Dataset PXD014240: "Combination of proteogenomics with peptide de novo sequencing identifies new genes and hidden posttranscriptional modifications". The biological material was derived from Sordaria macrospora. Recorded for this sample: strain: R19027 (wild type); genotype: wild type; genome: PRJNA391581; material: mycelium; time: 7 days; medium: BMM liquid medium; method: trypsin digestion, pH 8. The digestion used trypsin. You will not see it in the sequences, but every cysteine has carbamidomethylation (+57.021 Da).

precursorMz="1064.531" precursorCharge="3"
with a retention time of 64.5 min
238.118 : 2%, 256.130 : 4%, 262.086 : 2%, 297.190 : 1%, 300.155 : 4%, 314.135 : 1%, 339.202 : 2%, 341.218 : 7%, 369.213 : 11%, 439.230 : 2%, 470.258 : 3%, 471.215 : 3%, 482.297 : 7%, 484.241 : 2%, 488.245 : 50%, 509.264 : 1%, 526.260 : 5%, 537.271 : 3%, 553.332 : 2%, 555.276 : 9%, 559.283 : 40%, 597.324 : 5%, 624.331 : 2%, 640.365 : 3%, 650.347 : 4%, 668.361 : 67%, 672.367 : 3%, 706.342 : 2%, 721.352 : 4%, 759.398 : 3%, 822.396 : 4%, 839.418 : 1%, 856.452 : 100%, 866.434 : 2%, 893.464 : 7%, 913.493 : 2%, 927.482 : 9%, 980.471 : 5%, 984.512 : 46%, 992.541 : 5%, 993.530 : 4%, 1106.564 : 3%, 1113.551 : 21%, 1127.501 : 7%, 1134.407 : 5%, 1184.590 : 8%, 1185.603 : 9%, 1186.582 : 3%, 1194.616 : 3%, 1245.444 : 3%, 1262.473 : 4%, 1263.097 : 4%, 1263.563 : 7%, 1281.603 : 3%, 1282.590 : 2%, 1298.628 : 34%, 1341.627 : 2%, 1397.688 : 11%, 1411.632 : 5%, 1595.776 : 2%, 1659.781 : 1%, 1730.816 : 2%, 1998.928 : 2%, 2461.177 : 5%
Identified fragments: y8+ at 856.45, b7+ at 668.36, y4+ at 488.25, y10+ at 984.51, y5+ at 559.28, y13+ at 1298.63, y11+ at 1113.55, y14+ at 1397.69, int(PTGL) at 369.21, y9+ at 927.48, y12+ 13C at 1185.60, b6+ at 555.28, y12+ at 1184.59, b10+ at 893.46, b11+ at 992.54, int(PGAVNS) at 526.26, int(PTG) at 256.13, b3+ at 300.16, b7-H2O+ at 650.35, y4-NH3+ at 471.22, y6+ at 672.37, b6-H2O+ at 537.27, y13-NH3+ at 1281.60, a7+ at 640.37, y7+ at 759.40, y10-NH3++ at 484.24, int(NM[Oxidation]) at 262.09, int(PTG-H2O) at 238.12, int(PGAVN) at 439.23, int(LPGA) at 339.20, int(DPT) at 314.14, y8-NH3+ at 839.42
First choice: LADPTGLPGAVNSPTAANM[Oxidation]VNAEGAPSIAPSER 0.99
Formula: C134H219N39O49S
Explained intensity: 81%
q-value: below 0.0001
Taxon: Sordaria macrospora